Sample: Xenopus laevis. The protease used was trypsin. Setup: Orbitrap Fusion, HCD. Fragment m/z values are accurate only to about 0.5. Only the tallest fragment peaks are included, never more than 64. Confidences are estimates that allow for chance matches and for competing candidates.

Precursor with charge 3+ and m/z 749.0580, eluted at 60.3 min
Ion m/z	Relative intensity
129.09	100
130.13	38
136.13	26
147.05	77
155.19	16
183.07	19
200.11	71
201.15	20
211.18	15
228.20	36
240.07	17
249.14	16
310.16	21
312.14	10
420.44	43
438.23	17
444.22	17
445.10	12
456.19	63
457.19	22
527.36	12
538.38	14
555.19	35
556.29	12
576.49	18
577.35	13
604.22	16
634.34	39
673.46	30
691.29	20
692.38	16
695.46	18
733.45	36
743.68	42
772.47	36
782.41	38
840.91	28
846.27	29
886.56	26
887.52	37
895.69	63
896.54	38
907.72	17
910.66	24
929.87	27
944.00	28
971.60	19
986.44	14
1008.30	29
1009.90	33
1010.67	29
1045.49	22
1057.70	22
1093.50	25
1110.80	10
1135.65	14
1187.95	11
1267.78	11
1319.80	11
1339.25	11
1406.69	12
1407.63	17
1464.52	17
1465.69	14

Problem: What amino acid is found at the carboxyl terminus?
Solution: Lysine, i.e. K.

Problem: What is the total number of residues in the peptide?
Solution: Residues: 20.

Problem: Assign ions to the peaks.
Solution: 129.09 is y1-H2O+; 147.05 is y1+; 200.11 is a2+; 228.20 is b2+ or y2-H2O+; 420.44 is y7++; 438.23 is y4-H2O+; 456.19 is y4+; 457.19 is y4+ iso1; 538.38 is b10-H2O++ or y5-NH3+; 555.19 is y5+; 556.29 is y5+ iso1; 604.22 is b11++; 634.34 is y11++; 673.46 is y18+++; 772.47 is b14++; 782.41 is b7+; 846.27 is b15++; 886.56 is b16-H2O++; 895.69 is b16++; 910.66 is y8+; 944.00 is b17++; 1009.90 is y18++; 1093.50 is b10+; 1135.65 is y10-NH3+; 1267.78 is y11+; 1406.69 is b13+

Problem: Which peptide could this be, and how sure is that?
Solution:
- NISNEHSPVDLEAHFVPLVK	firm, 99%

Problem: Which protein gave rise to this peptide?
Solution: Uncharacterized protein (XELAEV_18035488mg, A0A974CG04), residues 186 to 205; the same sequence is also encoded elsewhere (other genes: 1).

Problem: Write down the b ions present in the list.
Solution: b7, b10, b11, b13, b14, b15, b16 and b17.

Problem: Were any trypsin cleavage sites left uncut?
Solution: Count: 0.